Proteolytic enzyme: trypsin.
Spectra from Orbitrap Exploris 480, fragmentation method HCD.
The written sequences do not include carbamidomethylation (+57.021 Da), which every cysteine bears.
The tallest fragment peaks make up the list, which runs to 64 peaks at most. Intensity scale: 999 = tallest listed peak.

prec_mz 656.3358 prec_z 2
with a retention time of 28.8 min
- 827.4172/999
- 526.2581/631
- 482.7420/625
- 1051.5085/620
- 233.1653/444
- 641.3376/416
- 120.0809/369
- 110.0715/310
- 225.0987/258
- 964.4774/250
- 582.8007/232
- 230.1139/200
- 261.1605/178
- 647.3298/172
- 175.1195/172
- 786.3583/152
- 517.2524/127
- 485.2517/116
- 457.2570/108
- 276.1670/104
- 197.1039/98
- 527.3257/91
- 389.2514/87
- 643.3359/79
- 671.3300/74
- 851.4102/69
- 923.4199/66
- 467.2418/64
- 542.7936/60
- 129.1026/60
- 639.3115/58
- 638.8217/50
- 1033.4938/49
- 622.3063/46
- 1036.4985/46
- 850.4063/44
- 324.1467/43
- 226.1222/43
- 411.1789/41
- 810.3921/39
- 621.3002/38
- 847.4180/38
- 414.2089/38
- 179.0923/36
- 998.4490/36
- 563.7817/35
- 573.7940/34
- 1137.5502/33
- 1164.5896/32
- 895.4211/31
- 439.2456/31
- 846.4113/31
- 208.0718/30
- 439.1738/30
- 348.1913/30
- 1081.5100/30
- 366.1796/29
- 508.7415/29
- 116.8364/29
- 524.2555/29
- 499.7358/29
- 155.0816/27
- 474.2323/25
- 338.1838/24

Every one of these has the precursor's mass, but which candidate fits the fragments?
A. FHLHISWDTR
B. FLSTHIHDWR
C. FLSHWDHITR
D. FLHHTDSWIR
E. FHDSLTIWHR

The answer is C, FLSHWDHITR. The b and y ions that match come to 6 for A, 10 for B, 20 for C, 7 for D and 4 for E.

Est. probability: 0.99
What each peak is: 175.1195 = y1 | 276.1670 = y2 | 389.2514 = y3 | 641.3376 = y5 | 827.4172 = y6 | 414.2089 = y6²⁺ | 964.4774 = y7 | 482.7420 = y7²⁺ | 1051.5085 = y8 | 526.2581 = y8²⁺ | 1164.5896 = y9 | 582.8007 = y9²⁺ | 261.1605 = b2 | 348.1913 = b3 | 485.2517 = b4 | 671.3300 = b5 | 786.3583 = b6 | 923.4199 = b7 | 1036.4985 = b8 | 1137.5502 = b9 | 810.3921 = y6-NH3 | 474.2323 = y7-NH3²⁺ | 1033.4938 = y8-H2O | 517.2524 = y8-H2O²⁺ | 573.7940 = y9-H2O²⁺ | 467.2418 = b4-H2O | 233.1653 = a2 | 457.2570 = a4 | 643.3359 = a5 | 895.4211 = a7 | 647.3298 = parent-H2O²⁺ | 197.1039 = internal-SH-CO | 225.0987 = internal-SH | 324.1467 = internal-HW | 338.1838 = internal-LSH | 366.1796 = internal-DHI | 411.1789 = internal-SHW | 439.1738 = internal-HWD | 110.0715 = imm H | 120.0809 = imm F